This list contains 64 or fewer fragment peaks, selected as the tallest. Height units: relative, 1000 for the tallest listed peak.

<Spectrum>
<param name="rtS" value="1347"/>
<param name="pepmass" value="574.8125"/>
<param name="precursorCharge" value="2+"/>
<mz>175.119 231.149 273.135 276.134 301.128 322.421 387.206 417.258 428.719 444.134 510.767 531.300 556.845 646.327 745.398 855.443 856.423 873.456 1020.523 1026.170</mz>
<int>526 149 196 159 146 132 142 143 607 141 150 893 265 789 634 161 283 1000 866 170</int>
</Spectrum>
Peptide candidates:
  KFQVDNKNR (99%)
PTMs: none
Bonds covered: 7 of 8
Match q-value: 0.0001
From protein: Alpha-2-macroglobulin (A2M, F6RI47)
Position in protein: 1291-1299
Species: Equus caballus
Order taken from the database: K7-N8
Peak annotations: 175.12 [y1], 276.13 [int(FQ)], 387.21 [b3-NH3], 417.26 [y3], 428.72 [y7-NH3 2+], 510.77 [y8 2+], 531.30 [y4], 646.33 [y5], 745.40 [y6], 855.44 [y7-H2O], 856.42 [y7-NH3], 873.46 [y7], 1020.52 [y8]

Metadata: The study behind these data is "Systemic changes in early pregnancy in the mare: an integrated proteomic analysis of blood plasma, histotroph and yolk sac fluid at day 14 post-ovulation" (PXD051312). Sample: Equus caballus. Cleaved with trypsin. Fragmentation was done with HCD.